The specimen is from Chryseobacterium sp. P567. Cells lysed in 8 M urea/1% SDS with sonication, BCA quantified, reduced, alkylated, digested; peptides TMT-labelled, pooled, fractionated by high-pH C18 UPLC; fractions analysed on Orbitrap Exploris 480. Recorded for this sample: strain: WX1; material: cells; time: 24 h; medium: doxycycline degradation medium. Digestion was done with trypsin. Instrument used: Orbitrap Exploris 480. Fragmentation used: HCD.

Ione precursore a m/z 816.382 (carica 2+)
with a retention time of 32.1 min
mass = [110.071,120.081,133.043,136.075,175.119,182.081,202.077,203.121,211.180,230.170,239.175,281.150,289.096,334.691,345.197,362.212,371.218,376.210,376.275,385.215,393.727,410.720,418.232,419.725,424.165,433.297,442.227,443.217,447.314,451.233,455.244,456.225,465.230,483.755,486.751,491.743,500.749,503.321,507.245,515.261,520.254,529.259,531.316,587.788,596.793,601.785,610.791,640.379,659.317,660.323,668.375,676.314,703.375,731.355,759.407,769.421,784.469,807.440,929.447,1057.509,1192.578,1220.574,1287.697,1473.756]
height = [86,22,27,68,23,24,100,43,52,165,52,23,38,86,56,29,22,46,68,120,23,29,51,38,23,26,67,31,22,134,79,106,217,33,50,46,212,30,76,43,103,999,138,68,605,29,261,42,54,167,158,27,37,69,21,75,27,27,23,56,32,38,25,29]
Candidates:
* (+229.16)-GMLHTC(+57.02)AGYMVY (0.99)
Molecular formula: C69[13C]4H111N16[15N]O19S3
Explained intensity: 55%
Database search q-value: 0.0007
Peptide ends: one end was not made by the enzyme
Residues whose order the peaks leave open: G1-M2
Peak labels:
imm(H): 110.07
imm(C(cam)): 133.04
imm(Y): 136.08
y1: 182.08
cleaved tag: 230.17
y2: 281.15
internal-C(+57.02)AG: 289.10
b2: 418.23
b6-H2O++: 456.23
b6++: 465.23
b7-H2O++: 491.74
b7++: 500.75
a3: 503.32
b8-H2O++: 520.25
b8++: 529.26
b3: 531.32
b9-H2O++: 601.79
b9++: 610.79
a4: 640.38
b4: 668.38
b10++: 676.31
b5: 769.42
b6: 929.45
b8: 1057.51
a9: 1192.58
b9: 1220.57